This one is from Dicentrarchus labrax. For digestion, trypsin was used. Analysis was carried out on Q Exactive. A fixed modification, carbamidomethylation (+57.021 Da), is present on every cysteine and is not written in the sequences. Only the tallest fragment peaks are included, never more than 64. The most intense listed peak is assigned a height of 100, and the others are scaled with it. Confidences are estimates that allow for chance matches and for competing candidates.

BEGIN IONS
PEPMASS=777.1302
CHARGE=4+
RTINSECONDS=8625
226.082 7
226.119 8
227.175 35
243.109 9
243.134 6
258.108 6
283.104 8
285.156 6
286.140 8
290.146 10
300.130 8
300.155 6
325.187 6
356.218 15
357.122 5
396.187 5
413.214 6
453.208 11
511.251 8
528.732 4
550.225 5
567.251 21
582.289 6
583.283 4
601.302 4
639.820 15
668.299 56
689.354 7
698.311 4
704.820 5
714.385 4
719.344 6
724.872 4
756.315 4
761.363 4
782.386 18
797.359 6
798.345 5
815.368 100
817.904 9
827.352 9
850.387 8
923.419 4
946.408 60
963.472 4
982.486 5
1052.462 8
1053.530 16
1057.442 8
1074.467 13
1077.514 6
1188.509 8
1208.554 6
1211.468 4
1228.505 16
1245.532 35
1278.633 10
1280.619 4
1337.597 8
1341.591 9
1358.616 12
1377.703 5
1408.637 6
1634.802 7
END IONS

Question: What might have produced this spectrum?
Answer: LLEMNLMHAPQVADAILGNQMFTNYDR
Assignment confidence: 0.99

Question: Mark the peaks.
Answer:
- y2, 290.146
- y3, 453.208
- y4, 567.251
- y5, 668.299
- y6, 815.368
- y7, 946.408
- y8, 1074.467
- y9, 1188.509
- y10, 1245.532
- y11, 1358.616
- b2, 227.175
- b3, 356.218
- b5, 601.302
- b6, 714.385
- b8, 982.486
- b9, 1053.530
- b11, 1278.633
- b11^2, 639.820
- b12, 1377.703
- b12^2, 689.354
- b13^2, 724.872
- b14^2, 782.386
- b15, 1634.802
- b15^2, 817.904
- y4-NH3, 550.225
- y6-H2O, 797.359
- y6-NH3, 798.345
- y8-NH3, 1057.442
- y8-H2O^2, 528.732
- y10-NH3, 1228.505
- y11-NH3, 1341.591
- int PQ, 226.119
- int NQ, 243.109
- int LE, 243.134
- int ADA, 258.108
- int LGN, 285.156
- int VAD, 286.140
- int GNQ, 300.130
- int DAI, 300.155
- int PQV, 325.187
- int LGNQ, 413.214
- int PQVAD, 511.251
- int PQVADA, 582.289